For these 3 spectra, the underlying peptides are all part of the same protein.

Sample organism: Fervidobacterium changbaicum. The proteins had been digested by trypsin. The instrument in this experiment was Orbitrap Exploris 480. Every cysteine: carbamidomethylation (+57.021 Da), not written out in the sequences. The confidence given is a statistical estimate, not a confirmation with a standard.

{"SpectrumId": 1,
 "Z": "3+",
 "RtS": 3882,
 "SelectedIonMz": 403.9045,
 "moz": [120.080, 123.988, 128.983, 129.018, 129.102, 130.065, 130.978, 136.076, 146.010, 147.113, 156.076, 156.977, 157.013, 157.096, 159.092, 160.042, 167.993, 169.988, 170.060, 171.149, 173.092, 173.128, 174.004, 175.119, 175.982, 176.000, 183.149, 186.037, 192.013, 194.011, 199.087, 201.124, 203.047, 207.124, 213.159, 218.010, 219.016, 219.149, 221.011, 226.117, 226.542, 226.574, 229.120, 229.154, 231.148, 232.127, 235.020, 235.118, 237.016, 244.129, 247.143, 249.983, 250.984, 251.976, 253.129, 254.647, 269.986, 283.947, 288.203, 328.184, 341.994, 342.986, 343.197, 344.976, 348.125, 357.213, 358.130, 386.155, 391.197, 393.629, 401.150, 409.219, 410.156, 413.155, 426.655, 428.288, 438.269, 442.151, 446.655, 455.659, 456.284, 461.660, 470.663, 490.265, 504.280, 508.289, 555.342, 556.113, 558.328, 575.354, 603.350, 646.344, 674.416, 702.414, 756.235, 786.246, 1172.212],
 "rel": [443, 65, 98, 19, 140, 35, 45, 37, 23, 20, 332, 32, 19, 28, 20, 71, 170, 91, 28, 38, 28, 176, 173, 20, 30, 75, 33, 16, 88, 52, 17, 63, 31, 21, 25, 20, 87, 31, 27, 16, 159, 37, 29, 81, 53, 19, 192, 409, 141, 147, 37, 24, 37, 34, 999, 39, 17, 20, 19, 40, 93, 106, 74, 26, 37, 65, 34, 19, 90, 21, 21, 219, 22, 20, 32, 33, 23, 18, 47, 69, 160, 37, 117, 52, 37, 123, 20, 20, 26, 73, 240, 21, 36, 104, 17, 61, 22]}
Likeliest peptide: KDIVFVVGVPH (confident)
Labelled peaks:
156.076: y(1) +H
253.129: y(2) +P
409.219: y(4) +GV
508.289: y(5) +V
254.647: y(5)++
244.129: b(2) +KD
357.213: b(3) +I
456.284: b(4) +V
603.350: b(5) +F
702.414: b(6) +V
235.118: y(2)-H2O
226.117: b(2)-H2O
438.269: b(4)-H2O
343.197: b(6)-NH3++
428.288: a(4)
575.354: a(5)
328.184: internal-DIV
120.080: imm. F

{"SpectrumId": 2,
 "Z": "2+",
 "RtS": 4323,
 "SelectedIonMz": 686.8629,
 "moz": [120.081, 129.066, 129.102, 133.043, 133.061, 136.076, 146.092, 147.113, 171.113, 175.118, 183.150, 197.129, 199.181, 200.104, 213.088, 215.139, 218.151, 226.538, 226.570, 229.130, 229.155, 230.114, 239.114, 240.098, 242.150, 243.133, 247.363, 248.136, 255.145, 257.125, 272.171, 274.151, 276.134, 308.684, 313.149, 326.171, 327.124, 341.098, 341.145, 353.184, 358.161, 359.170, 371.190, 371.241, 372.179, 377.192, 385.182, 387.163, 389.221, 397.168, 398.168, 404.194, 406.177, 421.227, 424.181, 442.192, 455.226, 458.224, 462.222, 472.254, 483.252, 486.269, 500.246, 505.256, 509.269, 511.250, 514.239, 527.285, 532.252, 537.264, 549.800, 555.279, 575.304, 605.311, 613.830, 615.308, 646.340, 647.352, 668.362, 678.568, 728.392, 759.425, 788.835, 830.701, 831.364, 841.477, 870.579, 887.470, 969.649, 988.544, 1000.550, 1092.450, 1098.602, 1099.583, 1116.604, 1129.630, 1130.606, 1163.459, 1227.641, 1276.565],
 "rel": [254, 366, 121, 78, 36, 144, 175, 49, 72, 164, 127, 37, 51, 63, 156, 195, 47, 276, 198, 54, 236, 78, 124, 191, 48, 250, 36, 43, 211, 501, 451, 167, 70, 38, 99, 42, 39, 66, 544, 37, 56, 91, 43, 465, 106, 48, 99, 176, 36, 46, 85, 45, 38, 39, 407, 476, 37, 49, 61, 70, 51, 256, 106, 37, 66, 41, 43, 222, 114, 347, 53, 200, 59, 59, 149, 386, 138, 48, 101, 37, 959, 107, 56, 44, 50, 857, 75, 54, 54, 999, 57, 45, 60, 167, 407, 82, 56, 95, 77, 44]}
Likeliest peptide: GAQQFILEDVPR (confident)
Labelled peaks:
175.118: y(1) +R
272.171: y(2) +P
371.241: y(3) +V
486.269: y(4) +D
615.308: y(5) +E
728.392: y(6) +L
841.477: y(7) +I
988.544: y(8) +F
1116.604: y(9) +Q
129.066: b(2) +GA
257.125: b(3) +Q
385.182: b(4) +Q
532.252: b(5) +F
887.470: b(8) +ILE
255.145: y(2)-NH3
1098.602: y(9)-H2O
1099.583: y(9)-NH3
549.800: y(9)-H2O++
1227.641: y(10)-NH3
613.830: y(10)-H2O++
239.114: b(3)-H2O
240.098: b(3)-NH3
514.239: b(5)-H2O
229.130: a(3)
197.129: internal-VP
200.104: internal-AQ
215.139: internal-LE-CO
243.133: internal-LE
276.134: internal-QF
358.161: internal-LED
404.194: internal-QQF
120.081: imm. F

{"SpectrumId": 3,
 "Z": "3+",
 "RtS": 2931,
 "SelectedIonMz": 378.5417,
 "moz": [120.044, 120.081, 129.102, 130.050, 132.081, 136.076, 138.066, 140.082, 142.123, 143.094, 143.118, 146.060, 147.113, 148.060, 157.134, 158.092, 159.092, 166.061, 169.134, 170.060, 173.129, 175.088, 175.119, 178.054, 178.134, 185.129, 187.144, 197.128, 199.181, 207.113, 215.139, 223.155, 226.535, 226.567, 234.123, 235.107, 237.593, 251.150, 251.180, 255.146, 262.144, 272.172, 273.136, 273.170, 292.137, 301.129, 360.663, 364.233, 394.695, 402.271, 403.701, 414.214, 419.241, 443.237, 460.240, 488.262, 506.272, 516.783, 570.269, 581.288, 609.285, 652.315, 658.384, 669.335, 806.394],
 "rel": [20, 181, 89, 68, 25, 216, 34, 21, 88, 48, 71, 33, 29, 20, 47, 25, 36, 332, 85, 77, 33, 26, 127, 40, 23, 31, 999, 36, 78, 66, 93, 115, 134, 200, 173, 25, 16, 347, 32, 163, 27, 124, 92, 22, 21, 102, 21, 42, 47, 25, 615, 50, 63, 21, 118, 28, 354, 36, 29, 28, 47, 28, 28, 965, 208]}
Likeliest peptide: TIIHYSFPR (confident)
Labelled peaks:
175.119: y(1) +R
272.172: y(2) +P
419.241: y(3) +F
506.272: y(4) +S
669.335: y(5) +Y
806.394: y(6) +H
403.701: y(6)++
460.240: y(7)++ +I
516.783: y(8)++ +I
215.139: b(2) +TI
158.092: y(1)-NH3
255.146: y(2)-NH3
488.262: y(4)-H2O
394.695: y(6)-H2O++
197.128: b(2)-H2O
187.144: a(2)
207.113: internal-SF-CO
223.155: internal-IH-CO
235.107: internal-SF
251.150: internal-IH
273.136: internal-HY-CO
301.129: internal-HY
364.233: internal-IIH
414.214: internal-IHY
120.081: imm. F
136.076: imm. Y

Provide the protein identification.
DUF3798 domain-containing protein (CBS1_05965, A0ABX5QSL4).

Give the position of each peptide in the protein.
KDIVFVVGVPH (106-116), TIIHYSFPR (152-160), GAQQFILEDVPR (201-212).

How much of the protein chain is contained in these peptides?
Covered residues: 32/371 (9%).